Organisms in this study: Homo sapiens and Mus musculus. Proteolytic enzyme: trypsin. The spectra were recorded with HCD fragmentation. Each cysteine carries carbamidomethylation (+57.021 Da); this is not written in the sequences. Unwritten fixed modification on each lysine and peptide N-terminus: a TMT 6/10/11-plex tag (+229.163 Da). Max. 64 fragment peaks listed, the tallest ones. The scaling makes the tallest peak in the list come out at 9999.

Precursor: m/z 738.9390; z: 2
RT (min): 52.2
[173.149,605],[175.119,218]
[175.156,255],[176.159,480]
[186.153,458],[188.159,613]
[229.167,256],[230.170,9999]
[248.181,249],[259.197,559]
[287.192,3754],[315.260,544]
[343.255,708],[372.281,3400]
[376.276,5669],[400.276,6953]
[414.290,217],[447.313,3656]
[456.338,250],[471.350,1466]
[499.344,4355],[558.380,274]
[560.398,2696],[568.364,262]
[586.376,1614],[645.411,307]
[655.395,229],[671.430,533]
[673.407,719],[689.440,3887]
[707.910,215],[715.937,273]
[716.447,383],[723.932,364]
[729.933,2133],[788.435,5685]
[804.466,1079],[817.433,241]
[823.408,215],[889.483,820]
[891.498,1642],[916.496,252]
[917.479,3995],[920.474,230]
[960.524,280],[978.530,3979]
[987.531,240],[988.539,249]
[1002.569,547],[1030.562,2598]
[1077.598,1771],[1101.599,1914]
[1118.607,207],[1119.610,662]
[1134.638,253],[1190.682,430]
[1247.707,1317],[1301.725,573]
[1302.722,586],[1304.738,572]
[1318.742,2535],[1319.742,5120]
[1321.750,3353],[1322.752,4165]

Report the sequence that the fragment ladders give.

In neutral form, the 2+ precursor at m/z 738.9390 has a mass of 1475.863 Da.

y series read C-terminus first; origin at water plus a proton (19.018):
y1 376.276: +357.258 = K(+229.16)
y2 447.313: +71.037 = A
y3 560.398: +113.085 = L/I
y4 689.440: +129.042 = E
y5 804.466: +115.026 = D
y6 891.498: +87.032 = S
y7 978.530: +87.032 = S
y8 1077.598: +99.068 = V
y9 1190.682: +113.084 = L/I
MH+ exceeds the last y ion by 286.19, corresponding to G with the terminal +229.16

In the b series, reading runs from the N-terminus and begins at a proton (1.007):
b1 287.192: +286.185 = G with the terminal +229.16
b2 400.276: +113.084 = L/I
b3 499.344: +99.068 = V
b4 586.376: +87.032 = S
b5 673.407: +87.031 = S
b6 788.435: +115.028 = D
b7 917.479: +129.044 = E
b8 1030.562: +113.083 = L/I
b9 1101.599: +71.037 = A
From the last b ion to the whole peptide (MH+ - H2O): 357.26 = K(+229.16)

Record: peptide GLVSSDELAK, matched; mass 1475.860 Da, calculated. The steps do not tell L from I, so the letters chosen there are not shown by the ladders.

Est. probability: 0.99
Identified fragments: {"230.170": "tag ion", "400.276": "b2", "788.435": "b6", "376.276": "y1", "499.344": "b3", "917.479": "b7", "978.530": "y7", "689.440": "y4", "287.192": "b1", "447.313": "y2", "372.281": "a2", "560.398": "y3", "1030.562": "b8", "729.933": "precursor-18^2+", "1101.599": "b9", "1077.598": "y8", "891.498": "y6", "586.376": "b4", "471.350": "a3", "804.466": "y5", "889.483": "a7", "673.407": "b5", "259.197": "a1", "1002.569": "a8", "671.430": "y4-18", "1190.682": "y9", "645.411": "a5", "960.524": "y7-18", "558.380": "a4", "568.364": "b4-18", "655.395": "b5-18"}